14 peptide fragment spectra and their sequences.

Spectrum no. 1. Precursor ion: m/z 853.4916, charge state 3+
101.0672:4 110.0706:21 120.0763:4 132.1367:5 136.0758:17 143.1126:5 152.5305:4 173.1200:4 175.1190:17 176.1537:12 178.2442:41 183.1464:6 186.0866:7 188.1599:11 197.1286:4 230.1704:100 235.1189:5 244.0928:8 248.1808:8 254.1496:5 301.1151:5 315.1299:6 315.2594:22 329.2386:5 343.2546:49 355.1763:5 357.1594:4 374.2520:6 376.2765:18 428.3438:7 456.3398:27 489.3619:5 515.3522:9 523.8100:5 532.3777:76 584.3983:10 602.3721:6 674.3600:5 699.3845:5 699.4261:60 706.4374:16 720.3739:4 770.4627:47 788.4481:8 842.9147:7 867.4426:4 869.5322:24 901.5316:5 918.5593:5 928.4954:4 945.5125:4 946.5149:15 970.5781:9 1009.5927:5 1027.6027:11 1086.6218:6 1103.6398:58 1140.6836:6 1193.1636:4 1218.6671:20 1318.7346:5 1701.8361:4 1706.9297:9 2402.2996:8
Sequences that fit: {"(tmt)-LIQDAVTGLTVN(deam)GQITGDK(tmt)R": "90%"}
Formula: C105[13C]8H194N28[15N]2O36
Precursor error: +1.9 ppm
Species: Homo sapiens
Order not shown by the fragments: T10-V11, I15-D18
Identified fragments: 175.1190 [y1] | 186.0866 [int. GQ] | 230.1704 [intact tag] | 244.0928 [int. QD] | 301.1151 [int. N(deam)GQ] | 315.1299 [int. QDA] | 315.2594 [a1] | 343.2546 [b1] | 428.3438 [a2] | 456.3398 [b2] | 515.3522 [y2-NH3] | 523.8100 [y7++] | 532.3777 [y2] | 584.3983 [b3] | 699.4261 [b4] | 770.4627 [b5] | 788.4481 [y5-NH3] | 869.5322 [b6] | 901.5316 [y6-NH3] | 918.5593 [y6] | 970.5781 [b7] | 1009.5927 [b8-H2O] | 1027.6027 [b8] | 1086.6218 [y8-NH3] | 1103.6398 [y8] | 1140.6836 [b9] | 1218.6671 [y9]

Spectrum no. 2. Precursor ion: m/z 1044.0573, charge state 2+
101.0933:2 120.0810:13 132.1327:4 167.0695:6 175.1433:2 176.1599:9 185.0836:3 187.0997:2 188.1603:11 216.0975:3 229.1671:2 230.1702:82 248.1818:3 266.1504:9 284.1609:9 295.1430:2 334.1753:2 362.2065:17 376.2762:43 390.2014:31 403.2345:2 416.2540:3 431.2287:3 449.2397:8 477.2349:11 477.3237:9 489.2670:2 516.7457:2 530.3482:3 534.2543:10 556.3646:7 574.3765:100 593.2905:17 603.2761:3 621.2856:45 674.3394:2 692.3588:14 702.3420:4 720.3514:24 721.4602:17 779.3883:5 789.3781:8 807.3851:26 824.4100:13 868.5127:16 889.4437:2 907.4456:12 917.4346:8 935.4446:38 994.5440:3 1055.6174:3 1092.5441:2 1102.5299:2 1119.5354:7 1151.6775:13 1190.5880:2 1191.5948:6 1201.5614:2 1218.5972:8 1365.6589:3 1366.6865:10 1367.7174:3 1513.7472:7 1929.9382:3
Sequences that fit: {"(tmt)-C(cam)SGSVSQPSVFFPTK(tmt) with an M+1 precursor": "99%"}
Formula: C88[13C]8H150N20[15N]2O27S
Species: Homo sapiens
Order not shown by the fragments: P8-S9
Identified fragments: 120.0810 [immonium F] | 216.0975 [int. SQ] | 230.1702 [intact tag] | 266.1504 [int. PSV-H2O] | 284.1609 [int. PSV] | 295.1430 [int. FF] | 334.1753 [int. SVF] | 362.2065 [a1] | 376.2762 [y1] | 390.2014 [b1] | 431.2287 [int. PSVF] | 449.2397 [a2] | 477.2349 [b2] | 477.3237 [y2] | 534.2543 [b3] | 556.3646 [y3-H2O] | 574.3765 [y3] | 593.2905 [a4] | 603.2761 [b4-H2O] | 621.2856 [b4] | 692.3588 [a5] | 702.3420 [b5-H2O] | 720.3514 [b5] | 779.3883 [a6] | 789.3781 [b6-H2O] | 807.3851 [b6] | 868.5127 [y5] | 907.4456 [a7] | 917.4346 [b7-H2O] | 935.4446 [b7] | 1119.5354 [b9] | 1201.5614 [b10-NH3] | 1218.5972 [b10] | 1365.6589 [b11]

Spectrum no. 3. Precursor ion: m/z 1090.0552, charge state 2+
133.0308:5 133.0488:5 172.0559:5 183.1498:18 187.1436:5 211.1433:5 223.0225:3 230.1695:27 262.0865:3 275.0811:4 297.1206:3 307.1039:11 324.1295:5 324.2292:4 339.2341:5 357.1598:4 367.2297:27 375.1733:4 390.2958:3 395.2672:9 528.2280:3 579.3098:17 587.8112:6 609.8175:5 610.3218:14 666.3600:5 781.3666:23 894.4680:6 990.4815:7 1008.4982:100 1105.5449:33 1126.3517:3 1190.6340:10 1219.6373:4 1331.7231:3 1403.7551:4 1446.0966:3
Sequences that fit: {"(tmt)-HPDSDLNPILAVGNC(cam)TLN": "85%"}
Formula: C90[13C]4H152N25[15N]O31S
Precursor error: +0.8 ppm
Species: Homo sapiens
Order not shown by the fragments: P2-D3, S4-D5, A11-N18
Identified fragments: 183.1498 [int. PI-CO] | 211.1433 [int. PI] | 230.1695 [intact tag] | 262.0865 [int. C(cam)T] | 275.0811 [int. NC(cam)] | 324.2292 [int. PIL] | 339.2341 [a1] | 357.1598 [int. C(cam)TL-H2O] | 367.2297 [b1] | 375.1733 [int. C(cam)TL] | 395.2672 [int. PILA] | 528.2280 [int. PDSDL] | 579.3098 [b3] | 609.8175 [b9++] | 666.3600 [b10++] | 781.3666 [b5] | 894.4680 [b6] | 990.4815 [b7-H2O] | 1008.4982 [b7] | 1105.5449 [b8] | 1331.7231 [b10]

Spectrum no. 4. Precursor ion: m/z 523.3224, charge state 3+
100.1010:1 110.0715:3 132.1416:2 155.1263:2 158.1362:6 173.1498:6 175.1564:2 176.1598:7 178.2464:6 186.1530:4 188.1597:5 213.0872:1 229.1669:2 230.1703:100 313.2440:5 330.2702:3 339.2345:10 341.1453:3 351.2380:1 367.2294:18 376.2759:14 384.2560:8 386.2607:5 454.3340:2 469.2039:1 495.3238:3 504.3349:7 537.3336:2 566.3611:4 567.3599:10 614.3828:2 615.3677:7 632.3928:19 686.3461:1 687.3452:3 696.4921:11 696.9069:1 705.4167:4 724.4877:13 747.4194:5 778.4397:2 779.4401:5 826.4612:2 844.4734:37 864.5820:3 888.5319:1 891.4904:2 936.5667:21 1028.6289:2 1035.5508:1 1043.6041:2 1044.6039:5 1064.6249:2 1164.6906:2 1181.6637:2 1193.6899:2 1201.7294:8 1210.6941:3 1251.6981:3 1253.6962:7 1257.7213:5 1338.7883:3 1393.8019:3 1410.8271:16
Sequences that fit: {"(tmt)-HK(tmt)PDQQK(tmt)": "99%"}
Formula: C61[13C]12H121N16[15N]3O18
Precursor error: +0.2 ppm
Species: Homo sapiens
Order not shown by the fragments: none
Identified fragments: 110.0715 [immonium H] | 230.1703 [intact tag] | 339.2345 [a1] | 341.1453 [int. PDQ] | 367.2294 [b1] | 376.2759 [y1] | 469.2039 [int. PDQQ] | 504.3349 [y2] | 614.3828 [y3-H2O] | 615.3677 [y3-NH3] | 632.3928 [y3] | 696.4921 [a2] | 724.4877 [b2] | 747.4194 [y4] | 826.4612 [y5-H2O] | 844.4734 [y5] | 936.5667 [b4] | 1064.6249 [b5] | 1201.7294 [y6]

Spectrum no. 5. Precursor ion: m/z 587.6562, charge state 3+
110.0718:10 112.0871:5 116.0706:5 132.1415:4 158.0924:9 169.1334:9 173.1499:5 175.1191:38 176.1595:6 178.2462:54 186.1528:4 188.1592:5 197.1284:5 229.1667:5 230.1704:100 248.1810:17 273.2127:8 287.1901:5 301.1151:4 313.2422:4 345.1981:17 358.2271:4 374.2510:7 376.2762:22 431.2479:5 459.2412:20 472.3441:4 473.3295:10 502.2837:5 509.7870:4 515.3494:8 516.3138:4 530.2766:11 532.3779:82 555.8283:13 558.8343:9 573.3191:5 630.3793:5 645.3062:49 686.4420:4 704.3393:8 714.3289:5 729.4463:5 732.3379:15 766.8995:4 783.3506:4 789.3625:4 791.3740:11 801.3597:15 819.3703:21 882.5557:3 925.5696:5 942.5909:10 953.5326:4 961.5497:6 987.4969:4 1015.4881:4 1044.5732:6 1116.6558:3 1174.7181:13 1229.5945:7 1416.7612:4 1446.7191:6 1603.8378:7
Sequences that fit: {"(tmt)-DNADSSPVVDK(tmt)R": "99%"}
Formula: C68[13C]8H127N19[15N]2O26
Precursor error: -0.1 ppm
Species: Homo sapiens
Order not shown by the fragments: P7-V8, V9-D10
Identified fragments: 112.0871 [immonium R-NH3] | 158.0924 [y1-NH3] | 169.1334 [int. PV-CO] | 175.1191 [y1] | 197.1284 [int. PV] | 230.1704 [intact tag] | 301.1151 [int. NAD] | 345.1981 [b1] | 431.2479 [a2] | 459.2412 [b2] | 502.2837 [a3] | 515.3494 [y2-NH3] | 530.2766 [b3] | 532.3779 [y2] | 558.8343 [y8++] | 630.3793 [y3-NH3] | 645.3062 [b4] | 704.3393 [a5] | 714.3289 [b5-H2O] | 729.4463 [y4-NH3] | 732.3379 [b5] | 791.3740 [a6] | 801.3597 [b6-H2O] | 819.3703 [b6] | 925.5696 [y6-NH3] | 942.5909 [y6] | 987.4969 [a8] | 1015.4881 [b8] | 1116.6558 [y8] | 1229.5945 [b10] | 1416.7612 [y11]

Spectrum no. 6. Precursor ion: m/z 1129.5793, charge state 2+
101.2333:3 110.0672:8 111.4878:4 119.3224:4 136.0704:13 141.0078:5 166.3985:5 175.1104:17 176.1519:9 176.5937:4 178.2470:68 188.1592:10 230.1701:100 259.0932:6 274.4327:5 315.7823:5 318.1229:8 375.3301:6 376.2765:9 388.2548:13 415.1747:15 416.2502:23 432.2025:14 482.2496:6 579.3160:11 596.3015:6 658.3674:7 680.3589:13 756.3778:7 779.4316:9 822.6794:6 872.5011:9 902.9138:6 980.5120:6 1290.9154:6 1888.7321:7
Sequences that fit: {"(tmt)-WYTVNSAYGDTIIIPC(cam)R": "99%"}
Formula: C100[13C]4H157N24[15N]O29S
Precursor error: +1.6 ppm
Species: Homo sapiens
Order not shown by the fragments: N5-S6, A7-D10, T11-I12, P15-R17
Identified fragments: 230.1701 [intact tag] | 318.1229 [y2-NH3] | 388.2548 [a1] | 415.1747 [y3-NH3] | 416.2502 [b1] | 432.2025 [y3] | 579.3160 [b2] | 658.3674 [y5] | 680.3589 [b3] | 779.4316 [b4] | 872.5011 [y7] | 980.5120 [b6]

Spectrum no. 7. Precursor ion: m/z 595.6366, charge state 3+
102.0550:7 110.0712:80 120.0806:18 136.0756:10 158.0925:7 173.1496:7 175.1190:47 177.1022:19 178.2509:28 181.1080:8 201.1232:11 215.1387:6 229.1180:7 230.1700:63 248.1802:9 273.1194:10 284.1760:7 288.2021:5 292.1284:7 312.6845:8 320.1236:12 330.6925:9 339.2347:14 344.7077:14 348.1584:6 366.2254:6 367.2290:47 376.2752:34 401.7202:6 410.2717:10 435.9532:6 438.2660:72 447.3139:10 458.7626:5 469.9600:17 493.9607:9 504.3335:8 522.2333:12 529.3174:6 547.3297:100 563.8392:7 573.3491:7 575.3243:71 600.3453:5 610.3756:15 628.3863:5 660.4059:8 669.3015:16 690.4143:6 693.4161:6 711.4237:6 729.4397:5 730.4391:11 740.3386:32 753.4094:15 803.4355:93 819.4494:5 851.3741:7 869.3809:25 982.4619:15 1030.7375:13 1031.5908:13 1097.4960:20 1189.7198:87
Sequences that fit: {"(tmt)-HAHLDIEAFTMDR": "99%"}
Formula: C75[13C]4H122N21[15N]O23S
Precursor error: +0.1 ppm
Species: Homo sapiens
Order not shown by the fragments: T10-D12
Identified fragments: 102.0550 [immonium E] | 110.0712 [immonium H] | 120.0806 [immonium F] | 158.0925 [y1-NH3] | 175.1190 [y1] | 201.1232 [int. LD-CO] | 229.1180 [int. LD] | 230.1700 [intact tag] | 273.1194 [y2-NH3] | 339.2347 [a1] | 344.7077 [b4++] | 367.2290 [b1] | 410.2717 [a2] | 438.2660 [b2] | 458.7626 [b6++] | 522.2333 [y4] | 547.3297 [a3] | 575.3243 [b3] | 669.3015 [y5] | 740.3386 [y6] | 803.4355 [b5] | 851.3741 [y7-H2O] | 869.3809 [y7] | 982.4619 [y8] | 1097.4960 [y9]

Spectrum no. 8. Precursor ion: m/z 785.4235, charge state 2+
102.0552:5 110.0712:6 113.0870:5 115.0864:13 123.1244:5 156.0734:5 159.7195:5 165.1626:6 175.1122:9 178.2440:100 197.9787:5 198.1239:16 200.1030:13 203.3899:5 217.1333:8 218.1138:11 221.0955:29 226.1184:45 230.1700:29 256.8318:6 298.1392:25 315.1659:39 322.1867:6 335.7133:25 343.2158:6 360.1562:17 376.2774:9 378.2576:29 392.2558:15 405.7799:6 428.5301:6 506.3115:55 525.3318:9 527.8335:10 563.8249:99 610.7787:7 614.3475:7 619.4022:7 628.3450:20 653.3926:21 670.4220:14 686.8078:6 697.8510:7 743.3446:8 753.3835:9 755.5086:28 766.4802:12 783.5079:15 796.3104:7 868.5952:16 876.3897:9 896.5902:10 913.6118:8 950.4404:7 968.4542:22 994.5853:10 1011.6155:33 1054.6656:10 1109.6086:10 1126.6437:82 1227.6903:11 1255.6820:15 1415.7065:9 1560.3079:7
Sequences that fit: {"(tmt)-RGVQIIDDEPQA": "99%"}
Formula: C64[13C]4H113N18[15N]O23
Precursor error: -2.3 ppm
Species: Homo sapiens
Order not shown by the fragments: R1-Q4, Q11-A12
Identified fragments: 102.0552 [immonium E] | 198.1239 [int. PQ-CO] | 200.1030 [y2-H2O] | 218.1138 [y2] | 226.1184 [int. PQ] | 230.1700 [intact tag] | 298.1392 [y3-NH3] | 315.1659 [y3] | 506.3115 [b7++] | 525.3318 [b3-NH3] | 563.8249 [b8++] | 628.3450 [b9++] | 653.3926 [b4-NH3] | 670.4220 [b4] | 755.5086 [a5] | 766.4802 [b5-NH3] | 783.5079 [b5] | 868.5952 [a6] | 896.5902 [b6] | 994.5853 [b7-NH3] | 1011.6155 [b7] | 1109.6086 [b8-NH3] | 1126.6437 [b8] | 1227.6903 [a9] | 1255.6820 [b9]

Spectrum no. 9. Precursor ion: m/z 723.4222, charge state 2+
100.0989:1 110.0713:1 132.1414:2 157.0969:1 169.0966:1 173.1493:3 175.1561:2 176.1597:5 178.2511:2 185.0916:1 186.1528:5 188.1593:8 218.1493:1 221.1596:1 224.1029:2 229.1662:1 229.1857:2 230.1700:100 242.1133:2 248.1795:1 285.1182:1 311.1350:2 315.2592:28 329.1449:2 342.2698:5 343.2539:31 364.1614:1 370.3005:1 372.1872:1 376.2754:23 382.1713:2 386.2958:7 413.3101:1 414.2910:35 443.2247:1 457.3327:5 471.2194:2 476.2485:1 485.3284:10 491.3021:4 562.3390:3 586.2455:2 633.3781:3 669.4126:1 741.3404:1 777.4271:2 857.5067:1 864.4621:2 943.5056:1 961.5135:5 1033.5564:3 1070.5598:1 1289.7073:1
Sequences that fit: {"(tmt)-IAAPSGSAADK(tmt)": "99%"}
Formula: C57[13C]8H110N14[15N]2O20
Precursor error: +0.5 ppm
Species: Homo sapiens
Order not shown by the fragments: G6-S7
Identified fragments: 157.0969 [int. PS-CO] | 169.0966 [int. AP] | 185.0916 [int. PS] | 224.1029 [int. PSG-H2O] | 230.1700 [intact tag] | 242.1133 [int. PSG] | 315.2592 [a1] | 329.1449 [int. PSGS] | 343.2539 [b1] | 376.2754 [y1] | 386.2958 [a2] | 414.2910 [b2] | 457.3327 [a3] | 471.2194 [int. PSGSAA] | 485.3284 [b3] | 491.3021 [y2] | 562.3390 [y3] | 633.3781 [y4] | 669.4126 [b5] | 777.4271 [y6] | 864.4621 [y7] | 943.5056 [y8-H2O] | 961.5135 [y8] | 1070.5598 [b10]

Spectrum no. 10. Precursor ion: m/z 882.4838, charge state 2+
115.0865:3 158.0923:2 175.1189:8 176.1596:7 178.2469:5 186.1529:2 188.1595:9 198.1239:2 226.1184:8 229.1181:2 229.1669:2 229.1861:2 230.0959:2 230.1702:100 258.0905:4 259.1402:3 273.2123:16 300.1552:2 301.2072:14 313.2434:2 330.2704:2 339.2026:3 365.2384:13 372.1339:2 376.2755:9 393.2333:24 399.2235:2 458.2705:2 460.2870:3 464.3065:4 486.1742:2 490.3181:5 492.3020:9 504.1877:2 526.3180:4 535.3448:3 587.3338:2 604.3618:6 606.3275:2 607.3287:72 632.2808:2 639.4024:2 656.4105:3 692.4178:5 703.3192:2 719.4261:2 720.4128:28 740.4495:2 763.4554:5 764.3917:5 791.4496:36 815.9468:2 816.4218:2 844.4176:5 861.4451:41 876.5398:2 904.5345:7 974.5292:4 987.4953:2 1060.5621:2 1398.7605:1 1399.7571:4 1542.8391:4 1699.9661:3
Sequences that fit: {"(tmt)-APQLTSSELM(ox)AITR with an M+1 precursor": "99%"}
Formula: C72[13C]4H132N19[15N]O25S
Species: Homo sapiens
Order not shown by the fragments: P2-Q3, S6-E8, A11-T13
Identified fragments: 158.0923 [y1-NH3] | 175.1189 [y1] | 230.1702 [intact tag] | 259.1402 [y2-NH3] | 273.2123 [a1] | 301.2072 [b1] | 339.2026 [int. PQL] | 460.2870 [y4] | 526.3180 [b3] | 607.3287 [y5] | 639.4024 [b4] | 656.4105 [y6-CH4SO] | 720.4128 [y6] | 740.4495 [b5] | 1060.5621 [y10-CH4SO] | 1398.7605 [y13-CH4SO] | 1399.7571 [y13-CH4SO M+1]

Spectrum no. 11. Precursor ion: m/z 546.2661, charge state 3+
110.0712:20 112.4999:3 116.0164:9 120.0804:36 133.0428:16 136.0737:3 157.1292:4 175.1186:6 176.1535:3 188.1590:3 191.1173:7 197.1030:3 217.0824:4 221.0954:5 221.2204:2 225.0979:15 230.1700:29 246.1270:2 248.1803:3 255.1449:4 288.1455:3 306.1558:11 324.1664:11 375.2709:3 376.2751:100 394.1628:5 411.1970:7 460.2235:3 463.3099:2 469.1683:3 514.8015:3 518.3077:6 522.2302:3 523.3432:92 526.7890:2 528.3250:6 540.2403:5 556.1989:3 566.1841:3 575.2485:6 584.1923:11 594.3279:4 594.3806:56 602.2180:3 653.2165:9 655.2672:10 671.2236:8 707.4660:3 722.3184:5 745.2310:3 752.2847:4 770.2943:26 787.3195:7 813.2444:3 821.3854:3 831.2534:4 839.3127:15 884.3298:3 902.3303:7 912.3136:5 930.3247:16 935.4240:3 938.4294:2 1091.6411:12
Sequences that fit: {"VSHSEDDC(cam)LAFK(tmt)": "99%"}
Formula: C67[13C]4H110N17[15N]O24S
Precursor error: -0.1 ppm
Species: Homo sapiens
Order not shown by the fragments: V1-H3
Identified fragments: 110.0712 [immonium H] | 120.0804 [immonium F] | 133.0428 [immonium C(cam)] | 197.1030 [int. SH-CO] | 217.0824 [int. SE] | 225.0979 [int. SH] | 230.1700 [intact tag] | 306.1558 [b3-H2O] | 324.1664 [b3] | 376.2751 [y1] | 411.1970 [b4] | 469.1683 [int. HSED] | 522.2302 [b5-H2O] | 523.3432 [y2] | 540.2403 [b5] | 594.3806 [y3] | 655.2672 [b6] | 707.4660 [y4] | 752.2847 [b7-H2O] | 770.2943 [b7] | 902.3303 [a8] | 912.3136 [b8-H2O] | 930.3247 [b8]

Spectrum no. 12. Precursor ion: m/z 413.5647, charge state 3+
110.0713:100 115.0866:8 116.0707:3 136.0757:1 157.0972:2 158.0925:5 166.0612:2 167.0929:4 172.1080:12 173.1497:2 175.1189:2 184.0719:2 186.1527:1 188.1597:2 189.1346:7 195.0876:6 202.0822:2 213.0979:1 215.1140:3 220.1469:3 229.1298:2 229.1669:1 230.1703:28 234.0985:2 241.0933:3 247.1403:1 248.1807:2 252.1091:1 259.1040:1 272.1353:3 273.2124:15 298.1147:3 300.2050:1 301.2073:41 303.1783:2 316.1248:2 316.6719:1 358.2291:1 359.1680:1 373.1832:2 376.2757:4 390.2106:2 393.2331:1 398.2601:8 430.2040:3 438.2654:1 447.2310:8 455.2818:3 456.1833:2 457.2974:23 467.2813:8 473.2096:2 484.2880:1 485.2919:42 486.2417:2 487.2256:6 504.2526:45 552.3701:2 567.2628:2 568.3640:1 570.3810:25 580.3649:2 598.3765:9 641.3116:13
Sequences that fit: {"(tmt)-APSIHGGSGGR(me)": "85%"}
Formula: C49[13C]4H88N17[15N]O16
Precursor error: -0.6 ppm
Species: Homo sapiens
Order not shown by the fragments: none
Identified fragments: 110.0713 [immonium H] | 167.0929 [int. HG-CO] | 172.1080 [y1-NH3] | 184.0719 [int. GGS-H2O] | 189.1346 [y1] | 195.0876 [int. HG] | 202.0822 [int. GGS] | 215.1140 [y5-H2O++] | 229.1298 [y2-NH3] | 230.1703 [intact tag] | 252.1091 [int. HGG] | 259.1040 [int. GGSG] | 273.2124 [a1] | 301.2073 [b1] | 303.1783 [y3] | 373.1832 [y4-NH3] | 390.2106 [y4] | 398.2601 [b2] | 430.2040 [y5-NH3] | 447.2310 [y5] | 457.2974 [a3] | 467.2813 [b3-H2O] | 485.2919 [b3] | 486.2417 [y6-H2O] | 487.2256 [y6-NH3] | 504.2526 [y6] | 570.3810 [a4] | 580.3649 [b4-H2O] | 598.3765 [b4] | 641.3116 [y7]

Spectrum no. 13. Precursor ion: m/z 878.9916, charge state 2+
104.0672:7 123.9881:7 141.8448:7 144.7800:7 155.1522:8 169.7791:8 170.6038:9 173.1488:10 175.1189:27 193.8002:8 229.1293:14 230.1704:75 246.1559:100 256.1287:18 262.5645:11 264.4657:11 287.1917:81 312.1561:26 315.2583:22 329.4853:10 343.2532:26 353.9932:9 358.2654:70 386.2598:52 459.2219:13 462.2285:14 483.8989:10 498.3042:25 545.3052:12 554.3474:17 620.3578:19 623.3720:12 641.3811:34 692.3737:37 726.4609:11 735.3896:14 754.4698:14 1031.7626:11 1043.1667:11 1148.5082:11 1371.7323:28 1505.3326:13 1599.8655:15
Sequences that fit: {"(tmt)-GVPASLPVDFAIDAR": "99%"}
Formula: C77[13C]4H130N19[15N]O23
Precursor error: -2.0 ppm
Species: Homo sapiens
Order not shown by the fragments: P3-A4, P7-D9, A11-D13
Identified fragments: 175.1189 [y1] | 229.1293 [y2-NH3] | 230.1704 [intact tag] | 246.1559 [y2] | 256.1287 [int. PAS] | 287.1917 [b1] | 312.1561 [int. PVD] | 358.2654 [a2] | 386.2598 [b2] | 459.2219 [int. PVDF] | 545.3052 [y5] | 554.3474 [b4] | 623.3720 [b5-H2O] | 641.3811 [b5] | 692.3737 [y6] | 754.4698 [b6] | 1371.7323 [y13]

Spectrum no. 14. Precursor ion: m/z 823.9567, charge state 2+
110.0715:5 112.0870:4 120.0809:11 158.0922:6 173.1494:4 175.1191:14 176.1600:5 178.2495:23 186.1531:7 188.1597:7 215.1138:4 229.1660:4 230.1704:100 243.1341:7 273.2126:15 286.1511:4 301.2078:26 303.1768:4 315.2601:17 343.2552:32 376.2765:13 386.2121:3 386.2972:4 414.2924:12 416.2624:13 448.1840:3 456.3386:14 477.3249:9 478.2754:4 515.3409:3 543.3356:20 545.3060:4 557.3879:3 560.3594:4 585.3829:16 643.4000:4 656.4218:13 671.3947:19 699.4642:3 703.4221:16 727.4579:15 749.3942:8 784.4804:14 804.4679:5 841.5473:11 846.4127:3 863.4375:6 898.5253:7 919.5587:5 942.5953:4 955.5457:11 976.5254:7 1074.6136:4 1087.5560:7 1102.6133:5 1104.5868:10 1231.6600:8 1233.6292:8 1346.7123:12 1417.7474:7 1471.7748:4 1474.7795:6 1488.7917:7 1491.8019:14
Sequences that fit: {"(tmt)-ALEQLNGFELAGR": "99%"}
Formula: C70[13C]4H120N19[15N]O22
Precursor error: -0.1 ppm
Order not shown by the fragments: A11-G12
Identified fragments: 112.0870 [immonium R-NH3] | 120.0809 [immonium F] | 158.0922 [y1-NH3] | 175.1191 [y1] | 215.1138 [y2-NH3] | 230.1704 [intact tag] | 273.2126 [a1] | 286.1511 [y3-NH3] | 301.2078 [b1] | 303.1768 [y3] | 386.2972 [a2] | 414.2924 [b2] | 416.2624 [y4] | 448.1840 [int. NGFE] | 515.3409 [a3] | 543.3356 [b3] | 545.3060 [y5] | 643.4000 [a4] | 671.3947 [b4] | 749.3942 [y7] | 784.4804 [b5] | 846.4127 [y8-NH3] | 863.4375 [y8] | 898.5253 [b6] | 955.5457 [b7] | 976.5254 [y9] | 1074.6136 [a8] | 1087.5560 [y10-NH3] | 1102.6133 [b8] | 1104.5868 [y10] | 1231.6600 [b9] | 1233.6292 [y11] | 1346.7123 [y12]

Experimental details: Sampled organism(s): Homo sapiens. Peptides were produced with trypsin as the protease. The spectra were recorded on Q Exactive.